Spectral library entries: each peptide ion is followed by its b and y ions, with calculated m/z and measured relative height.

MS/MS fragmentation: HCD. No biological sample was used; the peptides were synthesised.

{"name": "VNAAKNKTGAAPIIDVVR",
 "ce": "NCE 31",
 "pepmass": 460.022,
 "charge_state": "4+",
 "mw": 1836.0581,
 "peaks": [[175.119, 14, "y1"], [214.119, 23, "b2"], [274.187, 14, "y2"], [285.156, 13, "b3"], [301.187, 4, "y5²⁺"], [356.193, 4, "b4"], [373.256, 32, "y3"], [375.212, 3, "b12³⁺"], [406.255, 2, "y7²⁺"], [478.270, 1, "b10²⁺"], [488.283, 100, "y4"], [513.788, 27, "b11²⁺"], [562.315, 11, "b12²⁺"], [598.331, 1, "b6"], [601.367, 42, "y5"], [618.857, 17, "b13²⁺"], [714.451, 3, "y6"], [732.912, 2, "b15²⁺"], [811.504, 1, "y7"], [882.541, 1, "y8"], [953.578, 1, "y9"], [1026.569, 3, "b11"]]}

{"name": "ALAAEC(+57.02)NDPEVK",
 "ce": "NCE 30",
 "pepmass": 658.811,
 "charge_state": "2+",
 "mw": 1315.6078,
 "peaks": [[147.113, 22, "y1"], [185.128, 86, "b2"], [246.181, 20, "y2"], [256.166, 54, "b3"], [327.203, 11, "b4"], [375.224, 3, "y3"], [431.192, 5, "y7²⁺"], [456.245, 5, "b5"], [472.277, 100, "y4"], [495.713, 7, "y8²⁺"], [531.232, 9, "y9²⁺"], [566.751, 9, "y10²⁺"], [587.304, 10, "y5"], [701.346, 21, "y6"], [845.346, 8, "b8"], [861.377, 58, "y7"], [990.420, 54, "y8"], [1061.457, 48, "y9"], [1071.441, 3, "b10"], [1132.494, 50, "y10"], [1170.510, 2, "b11"]]}

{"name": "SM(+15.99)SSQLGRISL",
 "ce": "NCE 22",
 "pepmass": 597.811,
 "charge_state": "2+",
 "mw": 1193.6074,
 "peaks": [[132.102, 16, "y1"], [219.134, 52, "y2"], [235.075, 53, "b2"], [322.107, 11, "b3"], [432.206, 20, "b8²⁺"], [488.748, 50, "b9²⁺"], [532.264, 100, "b10²⁺"], [537.197, 14, "b5"], [545.341, 56, "y5"], [650.281, 19, "b6"], [658.425, 26, "y6"], [786.483, 20, "y7"], [863.404, 18, "b8"], [960.547, 83, "y9"], [976.488, 48, "b9"], [1063.520, 11, "b10"]]}

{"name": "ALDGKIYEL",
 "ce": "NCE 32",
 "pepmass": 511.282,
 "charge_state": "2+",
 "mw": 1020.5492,
 "peaks": [[132.102, 52, "y1"], [185.128, 46, "b2"], [261.145, 4, "y2"], [300.155, 7, "b3"], [424.208, 5, "y3"], [485.272, 6, "b5"], [537.292, 3, "y4"], [598.356, 11, "b6"], [665.387, 5, "y5"], [722.408, 27, "y6"], [761.419, 9, "b7"], [837.435, 100, "y7"], [890.462, 16, "b8"], [950.519, 5, "y8"]]}

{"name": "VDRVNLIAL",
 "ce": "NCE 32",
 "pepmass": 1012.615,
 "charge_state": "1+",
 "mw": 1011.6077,
 "peaks": [[215.103, 3, "b2"], [371.204, 20, "b3"], [470.272, 6, "b4"], [584.315, 8, "b5"], [697.399, 13, "b6"], [798.520, 100, "y7"], [810.483, 21, "b7"], [881.520, 23, "b8"], [913.547, 3, "y8"]]}

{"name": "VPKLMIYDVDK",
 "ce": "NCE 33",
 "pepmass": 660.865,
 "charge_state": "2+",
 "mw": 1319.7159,
 "peaks": [[147.113, 33, "y1"], [197.128, 20, "b2"], [262.140, 25, "y2"], [325.223, 20, "b3"], [361.208, 26, "y3"], [438.307, 17, "b4"], [476.235, 13, "y4"], [480.765, 3, "b8²⁺"], [562.805, 31, "y9²⁺"], [569.348, 9, "b5"], [611.331, 100, "y10²⁺"], [639.298, 29, "y5"], [682.432, 9, "b6"], [752.383, 27, "y6"], [845.495, 4, "b7"], [883.423, 54, "y7"], [960.522, 13, "b8"], [996.507, 74, "y8"], [1059.591, 4, "b9"], [1124.602, 32, "y9"], [1174.618, 4, "b10"], [1221.655, 8, "y10"]]}

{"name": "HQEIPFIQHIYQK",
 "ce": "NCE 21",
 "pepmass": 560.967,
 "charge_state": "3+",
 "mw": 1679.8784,
 "peaks": [[147.113, 26, "y1"], [266.125, 34, "b2"], [275.171, 6, "y2"], [303.156, 36, "b5²⁺"], [344.692, 23, "y5²⁺"], [376.690, 11, "b6²⁺"], [395.167, 9, "b3"], [408.722, 21, "y6²⁺"], [433.232, 26, "b7²⁺"], [438.235, 32, "y3"], [465.264, 17, "y7²⁺"], [497.261, 6, "b8²⁺"], [508.251, 43, "b4"], [551.319, 36, "y4"], [565.791, 66, "b9²⁺"], [587.324, 62, "y9²⁺"], [622.333, 49, "b10²⁺"], [643.866, 21, "y10²⁺"], [688.378, 60, "y5"], [703.864, 38, "b11²⁺"], [708.388, 68, "y11²⁺"], [752.373, 81, "b6"], [767.894, 72, "b12²⁺"], [772.417, 100, "y12²⁺"], [816.436, 47, "y6"], [865.457, 21, "b7"], [929.520, 11, "y7"], [993.515, 13, "b8"], [1173.641, 11, "y9"]]}

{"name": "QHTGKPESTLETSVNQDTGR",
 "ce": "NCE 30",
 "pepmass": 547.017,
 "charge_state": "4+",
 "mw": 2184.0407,
 "peaks": [[175.119, 6, "y1"], [232.140, 7, "y2"], [266.125, 7, "b2"], [288.640, 2, "y5²⁺"], [333.188, 35, "y3"], [345.662, 9, "y6²⁺"], [367.172, 2, "b3"], [395.196, 2, "y7²⁺"], [448.215, 41, "y4"], [466.228, 2, "b13³⁺"], [483.736, 5, "b9²⁺"], [540.278, 11, "b10²⁺"], [576.274, 32, "y5"], [604.799, 11, "b11²⁺"], [655.323, 9, "b12²⁺"], [690.317, 100, "y6"], [698.839, 9, "b13²⁺"], [789.385, 6, "y7"], [876.417, 2, "y8"]]}

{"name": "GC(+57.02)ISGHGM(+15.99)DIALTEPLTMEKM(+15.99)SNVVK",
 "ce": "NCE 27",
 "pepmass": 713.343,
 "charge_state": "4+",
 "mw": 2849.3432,
 "peaks": [[147.113, 19, "y1"], [173.128, 6, "y3²⁺"], [218.059, 75, "b2"], [246.181, 9, "y2"], [331.143, 9, "b3"], [411.231, 6, "y7²⁺"], [418.175, 6, "b4"], [466.173, 16, "b9²⁺"], [522.716, 6, "b10²⁺"], [558.234, 22, "b11²⁺"], [591.797, 16, "y10²⁺"], [614.776, 9, "b12²⁺"], [693.360, 6, "y6"], [696.865, 100, "y12²⁺"], [761.386, 28, "y13²⁺"], [811.732, 16, "y22³⁺"], [811.910, 78, "y14²⁺"], [821.455, 6, "y7"], [840.743, 59, "y23³⁺"], [868.452, 56, "y15²⁺"], [878.438, 94, "y24³⁺"], [903.971, 91, "y16²⁺"], [931.340, 34, "b9"], [950.498, 9, "y8"], [1044.424, 9, "b10"], [1081.538, 9, "y9"], [1115.461, 19, "b11"], [1120.055, 6, "y20²⁺"], [1182.586, 6, "y10"], [1392.723, 9, "y12"]]}

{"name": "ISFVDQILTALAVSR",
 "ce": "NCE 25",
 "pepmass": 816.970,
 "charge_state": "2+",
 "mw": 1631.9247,
 "peaks": [[175.119, 2, "y1"], [201.123, 6, "b2"], [262.151, 16, "y2"], [348.192, 18, "b3"], [361.219, 10, "y3"], [432.257, 21, "y4"], [447.260, 10, "b4"], [545.341, 16, "y5"], [562.287, 8, "b5"], [616.378, 24, "y6"], [690.346, 19, "b6"], [716.912, 10, "y13²⁺"], [717.425, 58, "y7"], [803.430, 23, "b7"], [830.509, 100, "y8"], [916.514, 6, "b8"], [943.594, 44, "y9"], [1017.562, 2, "b9"], [1071.652, 27, "y10"], [1088.599, 6, "b10"], [1186.679, 67, "y11"], [1272.720, 2, "b12"], [1285.747, 22, "y12"], [1432.816, 5, "y13"]]}

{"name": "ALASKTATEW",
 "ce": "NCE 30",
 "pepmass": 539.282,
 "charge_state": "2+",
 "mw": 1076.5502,
 "peaks": [[185.128, 96, "b2"], [205.097, 86, "y1"], [256.166, 12, "b3"], [334.140, 5, "y2"], [343.198, 4, "b4"], [435.187, 3, "y3"], [503.764, 2, "y9²⁺"], [572.340, 4, "b6"], [607.272, 4, "y5"], [643.377, 6, "b7"], [735.367, 10, "y6"], [744.425, 7, "b8"], [822.399, 32, "y7"], [873.468, 20, "b9"], [893.436, 100, "y8"], [1006.520, 2, "y9"]]}